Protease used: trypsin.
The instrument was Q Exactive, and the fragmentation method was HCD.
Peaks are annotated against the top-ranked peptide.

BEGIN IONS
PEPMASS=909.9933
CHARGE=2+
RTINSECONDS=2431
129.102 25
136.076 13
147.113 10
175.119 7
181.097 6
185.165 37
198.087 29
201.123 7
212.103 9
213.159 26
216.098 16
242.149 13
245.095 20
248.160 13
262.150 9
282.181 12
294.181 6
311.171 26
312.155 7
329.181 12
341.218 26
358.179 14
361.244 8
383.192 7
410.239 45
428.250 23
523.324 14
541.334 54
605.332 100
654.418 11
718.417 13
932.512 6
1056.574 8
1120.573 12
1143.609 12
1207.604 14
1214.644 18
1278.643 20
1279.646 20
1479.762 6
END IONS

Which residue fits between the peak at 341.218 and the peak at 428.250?
The match is serine (S): gap 87.032, residue mass 87.032.

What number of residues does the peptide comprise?
It has 17 residues.

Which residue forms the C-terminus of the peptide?
That is lysine (K).

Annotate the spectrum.
147.113 y1
248.160 y2
361.244 y3
605.332 y5
718.417 y6
932.512 y8
1120.573 y10
1207.604 y11
1278.643 y12
213.159 b2
341.218 b3
428.250 b4
541.334 b5
1214.644 b12
129.102 y1-H2O
654.418 y6-CH4SO
1056.574 y10-CH4SO
1143.609 y11-CH4SO
410.239 b4-H2O
523.324 b5-H2O
185.165 a2
198.087 int(QS-H2O)
201.123 int(SI)
216.098 int(QS)
242.149 int(IQ)
245.095 int(PM[Oxidation])
311.171 int(IQS-H2O)
329.181 int(IQS)
358.179 int(LPM[Oxidation])
1279.646 y12 13C

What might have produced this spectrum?
VIQSIASGMDVLPM[Oxidation]ITK
Estimated probability: 99%
Lower-ranked matches: none

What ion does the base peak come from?
Peak at m/z 605.332, assigned y5: the last 5 residues (PMITK), charge 1+.

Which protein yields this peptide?
L-threonine 3-dehydrogenase Tdh (tdh, L7VMY8, Thermoclostridium stercorarium), residues 355 to 371.

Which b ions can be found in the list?
b2, b3, b4, b5 and b12.